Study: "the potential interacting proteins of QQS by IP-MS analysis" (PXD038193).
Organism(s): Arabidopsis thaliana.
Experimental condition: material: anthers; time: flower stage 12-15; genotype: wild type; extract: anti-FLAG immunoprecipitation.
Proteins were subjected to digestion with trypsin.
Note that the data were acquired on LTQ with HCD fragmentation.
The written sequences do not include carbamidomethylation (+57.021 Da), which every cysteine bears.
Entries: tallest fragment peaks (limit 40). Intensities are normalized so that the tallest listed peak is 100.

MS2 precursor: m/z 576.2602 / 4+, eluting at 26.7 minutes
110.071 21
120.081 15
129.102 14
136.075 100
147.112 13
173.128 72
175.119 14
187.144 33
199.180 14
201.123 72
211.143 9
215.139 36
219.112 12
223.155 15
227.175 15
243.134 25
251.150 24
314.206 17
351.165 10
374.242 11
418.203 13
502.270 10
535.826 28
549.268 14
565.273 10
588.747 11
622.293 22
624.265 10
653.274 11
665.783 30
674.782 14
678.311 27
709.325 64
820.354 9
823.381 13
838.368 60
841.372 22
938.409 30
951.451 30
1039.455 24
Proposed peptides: {"HLAADGNAEHCATLYEECLK": "90%"}
Mods: only the fixed ones; Chemical formula: C96H148N28O34S2; Calculated mass: 2301.0154 Da; Precursor error: -1.6 ppm; Cleavages seen: 9 of 19; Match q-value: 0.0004
Fragment ions:
110.071 21 imm H
120.081 15 none
129.102 14 y1-H2O
136.075 100 imm Y
147.112 13 y1
173.128 72 none
175.119 14 none
187.144 33 none
199.180 14 none
201.123 72 none
211.143 9 none
215.139 36 none
219.112 12 none
223.155 15 a2
227.175 15 none
243.134 25 none
251.150 24 b2
314.206 17 none
351.165 10 none
374.242 11 none
418.203 13 none
502.270 10 none
535.826 28 none
549.268 14 y4
565.273 10 b6
588.747 11 b11++
622.293 22 none
624.265 10 b12++
653.274 11 none
665.783 30 b13-H2O++
674.782 14 b13++
678.311 27 y5
709.325 64 none
820.354 9 none
823.381 13 none
838.368 60 none
841.372 22 y6
938.409 30 none
951.451 30 none
1039.455 24 none
Likely interfering peptide: SLIESGFGADR, 2+, precursor 576.29. Ions: y1 175.119, b2 201.123, b3 314.206, y4 418.203, y6 622.293, y7 709.325, y8 838.368, y9 951.451